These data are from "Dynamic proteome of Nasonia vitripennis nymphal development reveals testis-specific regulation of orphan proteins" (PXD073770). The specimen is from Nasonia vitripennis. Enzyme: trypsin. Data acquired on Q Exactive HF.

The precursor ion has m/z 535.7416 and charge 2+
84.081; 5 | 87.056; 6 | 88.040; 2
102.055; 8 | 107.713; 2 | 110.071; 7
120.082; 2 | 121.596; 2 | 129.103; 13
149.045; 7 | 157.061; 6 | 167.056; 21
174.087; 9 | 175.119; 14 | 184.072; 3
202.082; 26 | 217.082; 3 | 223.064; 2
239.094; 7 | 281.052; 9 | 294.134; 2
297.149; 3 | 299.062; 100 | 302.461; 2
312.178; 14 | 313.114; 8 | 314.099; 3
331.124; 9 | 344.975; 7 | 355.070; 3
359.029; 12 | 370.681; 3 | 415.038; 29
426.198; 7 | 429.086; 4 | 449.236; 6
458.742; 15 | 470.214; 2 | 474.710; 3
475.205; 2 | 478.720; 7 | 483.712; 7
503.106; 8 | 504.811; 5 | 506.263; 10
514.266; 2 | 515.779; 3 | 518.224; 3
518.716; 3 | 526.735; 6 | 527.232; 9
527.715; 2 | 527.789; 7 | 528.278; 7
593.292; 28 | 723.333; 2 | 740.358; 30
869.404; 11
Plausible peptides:
1. NSEFSGHHR, high
Monoisotopic mass: 1069.4690 Da
Mass error: -0.3 ppm
Bonds covered: 8 of 8
Protein: Integrin alpha-2 domain-containing protein (100117073, A0A7M7LUC0)
Protein's organism: Nasonia vitripennis
Precursor neutral mass: 1069.469 Da
Interpreted peaks: 87.056 a1, 102.055 immonium E, 110.071 immonium H, 120.082 immonium F, 174.087 a2, 175.119 y1, 184.072 b2-H2O, 202.082 b2, 217.082 SE internal, 297.149 y5 2+, 312.178 y2, 313.114 b3-H2O, 314.099 b3-NH3, 331.124 b3, 370.681 y6 2+, 426.198 y7-H2O 2+, 449.236 y3, 478.720 y8 2+, 506.263 y4, 526.735 prec-H2O 2+, 527.232 prec-NH3 2+, 593.292 y5, 723.333 y6-NH3, 740.358 y6, 869.404 y7